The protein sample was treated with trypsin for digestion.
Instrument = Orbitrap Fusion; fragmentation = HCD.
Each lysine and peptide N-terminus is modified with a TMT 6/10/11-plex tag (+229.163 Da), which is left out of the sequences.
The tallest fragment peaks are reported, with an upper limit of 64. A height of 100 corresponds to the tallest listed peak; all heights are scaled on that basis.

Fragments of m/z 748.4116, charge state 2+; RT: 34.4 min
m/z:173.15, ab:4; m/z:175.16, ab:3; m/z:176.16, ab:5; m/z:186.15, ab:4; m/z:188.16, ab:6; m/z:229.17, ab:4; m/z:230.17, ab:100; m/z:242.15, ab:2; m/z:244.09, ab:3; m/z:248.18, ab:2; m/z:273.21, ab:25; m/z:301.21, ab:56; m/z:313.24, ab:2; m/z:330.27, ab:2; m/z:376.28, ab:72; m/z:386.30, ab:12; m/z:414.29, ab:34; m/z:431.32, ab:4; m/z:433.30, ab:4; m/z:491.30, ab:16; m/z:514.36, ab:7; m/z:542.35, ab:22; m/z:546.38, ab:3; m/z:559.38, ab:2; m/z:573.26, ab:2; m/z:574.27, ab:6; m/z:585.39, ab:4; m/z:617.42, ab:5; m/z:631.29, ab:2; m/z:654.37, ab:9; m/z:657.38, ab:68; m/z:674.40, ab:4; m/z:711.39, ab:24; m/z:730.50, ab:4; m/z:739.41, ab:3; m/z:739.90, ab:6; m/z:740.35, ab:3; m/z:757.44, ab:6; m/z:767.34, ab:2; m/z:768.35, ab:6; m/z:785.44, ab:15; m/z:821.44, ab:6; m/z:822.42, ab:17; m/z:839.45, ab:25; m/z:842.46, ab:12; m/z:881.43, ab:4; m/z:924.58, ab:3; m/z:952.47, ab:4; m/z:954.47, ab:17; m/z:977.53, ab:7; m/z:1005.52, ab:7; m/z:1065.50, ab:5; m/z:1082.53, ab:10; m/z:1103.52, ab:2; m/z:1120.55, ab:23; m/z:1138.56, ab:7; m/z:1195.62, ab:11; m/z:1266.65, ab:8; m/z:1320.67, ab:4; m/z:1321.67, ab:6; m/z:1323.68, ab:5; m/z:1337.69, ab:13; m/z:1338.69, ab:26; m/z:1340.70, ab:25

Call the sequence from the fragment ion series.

The precursor appears at m/z 748.4116 with charge 2+; its neutral mass is 1494.809 Da.

y series, read from the C-terminus, starting from water plus a proton (19.018):
y1 376.28: +357.26 = K(+229.16)
y2 491.30: +115.02 = D
y3 654.37: +163.07 = Y
y4 711.39: +57.02 = G
y5 839.45: +128.06 = Q
y6 954.47: +115.02 = D
y7 1082.53: +128.06 = Q
y8 1195.62: +113.09 = L/I
MH+ exceeds the last y ion by 300.20, corresponding to A with the terminal +229.16

Stepping through the b ions from the N-terminus, beginning from a proton (1.007):
b1 301.21: +300.20 = A with the terminal +229.16
b2 414.29: +113.08 = L/I
b3 542.35: +128.06 = Q
b4 657.38: +115.03 = D
b5 785.44: +128.06 = Q
b6 842.46: +57.02 = G
b7 1005.52: +163.06 = Y
b8 1120.55: +115.03 = D
From the final b ion to the full peptide (MH+, water subtracted): 357.26 = K(+229.16)

matched_peptide = ALQDQGYDK; calculated_mass = 1494.808 Da. The masses do not tell L from I, so that choice is not read from the ladders.

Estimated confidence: 99%
Fragment matches: 230.17: intact tag, 376.28: y1, 657.38: b4, 301.21: b1, 414.29: b2, 273.21: a1, 839.45: y5, 711.39: y4, 1120.55: b8, 542.35: b3, 822.42: y5-NH3, 954.47: y6, 491.30: y2, 785.44: b5, 386.30: a2, 842.46: b6, 1195.62: y8, 1082.53: y7, 654.37: y3, 514.36: a3, 977.53: a7, 1005.52: b7, 739.90: parent-NH3++, 757.44: a5, 821.44: y5-H2O, 1065.50: y7-NH3, 739.41: parent-H2O++, 244.09: int(QD), 242.15: int(LQ), 1103.52: b8-NH3